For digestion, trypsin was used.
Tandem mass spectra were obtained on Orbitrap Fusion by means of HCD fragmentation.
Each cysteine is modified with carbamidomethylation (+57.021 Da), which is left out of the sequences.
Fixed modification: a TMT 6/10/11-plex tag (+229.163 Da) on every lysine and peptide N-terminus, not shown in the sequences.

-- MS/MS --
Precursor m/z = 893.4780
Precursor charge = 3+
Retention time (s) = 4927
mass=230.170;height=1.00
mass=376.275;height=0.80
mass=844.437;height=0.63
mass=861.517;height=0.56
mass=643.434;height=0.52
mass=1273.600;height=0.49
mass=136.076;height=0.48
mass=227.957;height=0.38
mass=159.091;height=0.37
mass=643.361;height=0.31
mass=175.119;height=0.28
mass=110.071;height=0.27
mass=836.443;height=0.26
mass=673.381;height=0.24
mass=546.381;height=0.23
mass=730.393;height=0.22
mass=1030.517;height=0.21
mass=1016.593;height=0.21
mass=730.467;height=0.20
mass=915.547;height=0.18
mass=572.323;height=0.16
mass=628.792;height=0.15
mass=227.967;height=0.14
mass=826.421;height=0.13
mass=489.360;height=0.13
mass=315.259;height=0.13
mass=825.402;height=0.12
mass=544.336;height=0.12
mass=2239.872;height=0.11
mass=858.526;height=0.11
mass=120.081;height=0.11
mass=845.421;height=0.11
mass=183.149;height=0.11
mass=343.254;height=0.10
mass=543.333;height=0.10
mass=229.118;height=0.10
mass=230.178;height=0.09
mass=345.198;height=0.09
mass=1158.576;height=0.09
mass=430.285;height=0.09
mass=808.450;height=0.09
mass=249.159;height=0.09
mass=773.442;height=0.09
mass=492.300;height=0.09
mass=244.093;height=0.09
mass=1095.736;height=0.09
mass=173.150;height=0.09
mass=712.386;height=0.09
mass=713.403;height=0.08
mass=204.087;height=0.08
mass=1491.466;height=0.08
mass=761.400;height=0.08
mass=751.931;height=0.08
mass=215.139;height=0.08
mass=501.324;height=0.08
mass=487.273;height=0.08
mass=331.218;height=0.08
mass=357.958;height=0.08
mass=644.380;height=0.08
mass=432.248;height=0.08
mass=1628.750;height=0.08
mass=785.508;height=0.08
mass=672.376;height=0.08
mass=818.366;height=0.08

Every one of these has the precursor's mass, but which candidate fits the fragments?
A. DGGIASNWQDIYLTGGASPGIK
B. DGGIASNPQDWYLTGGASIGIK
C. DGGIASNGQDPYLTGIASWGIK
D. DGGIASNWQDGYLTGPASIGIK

Answer: A

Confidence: 0.99
Annotated peaks: 136.076 is immonium Y, 159.091 is immonium W, 215.139 is internal LT, 229.118 is internal DI, 230.170 is tag ion, 244.093 is internal QD, 345.198 is b_1, 376.275 is y_1, 489.360 is y_2, 546.381 is y_3, 572.323 is b_4, 643.361 is b_5, 643.434 is y_4, 712.386 is b_6-H2O, 730.393 is b_6, 730.467 is y_5, 751.931 is y_13-H2O++, 826.421 is b_7-H2O, 844.437 is b_7, 858.526 is y_7, 915.547 is y_8, 1016.593 is y_9, 1030.517 is b_8, 1158.576 is b_9, 1273.600 is b_10